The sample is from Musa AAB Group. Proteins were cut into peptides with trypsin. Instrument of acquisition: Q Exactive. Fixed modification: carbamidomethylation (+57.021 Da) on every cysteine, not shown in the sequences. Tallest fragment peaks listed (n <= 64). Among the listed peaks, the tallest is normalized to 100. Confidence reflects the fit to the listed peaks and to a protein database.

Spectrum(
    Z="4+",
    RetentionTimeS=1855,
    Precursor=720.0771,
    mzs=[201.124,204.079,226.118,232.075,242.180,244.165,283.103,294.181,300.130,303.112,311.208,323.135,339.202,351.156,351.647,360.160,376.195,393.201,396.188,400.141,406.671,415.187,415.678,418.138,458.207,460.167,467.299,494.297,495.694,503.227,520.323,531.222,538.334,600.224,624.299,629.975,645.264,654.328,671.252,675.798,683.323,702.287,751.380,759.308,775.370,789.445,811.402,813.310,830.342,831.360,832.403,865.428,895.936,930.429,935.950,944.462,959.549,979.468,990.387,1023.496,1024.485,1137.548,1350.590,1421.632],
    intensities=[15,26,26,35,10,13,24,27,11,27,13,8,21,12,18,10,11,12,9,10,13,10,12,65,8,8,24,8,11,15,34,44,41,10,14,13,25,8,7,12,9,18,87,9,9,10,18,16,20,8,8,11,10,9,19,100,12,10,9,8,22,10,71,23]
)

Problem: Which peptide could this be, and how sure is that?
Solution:
1. CAADINGQCPGALKAPGGCNNPCTVFK (prob. 0.99)

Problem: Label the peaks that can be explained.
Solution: internal TV 201.124 | a2 204.079 | internal PGA 226.118 | b2 232.075 | y2 294.181 | internal NGQ 300.130 | b3 303.112 | internal PGAL 339.202 | y6(2+) 376.195 | b4 418.138 | internal PCTV 458.207 | internal PGALK 467.299 | y4 494.297 | a5 503.227 | b5 531.222 | internal PGALKA 538.334 | y18(3+) 629.975 | b6 645.264 | y5 654.328 | y12(2+) 675.798 | y19(3+) 683.323 | b7 702.287 | y6 751.380 | y14(2+) 775.370 | b8-17 813.310 | b8 830.342 | y7 865.428 | y17(2+) 895.936 | y18-17(2+) 935.950 | y18(2+) 944.462 | y8 979.468 | b9 990.387 | y19(2+) 1024.485 | y12 1350.590 | y13 1421.632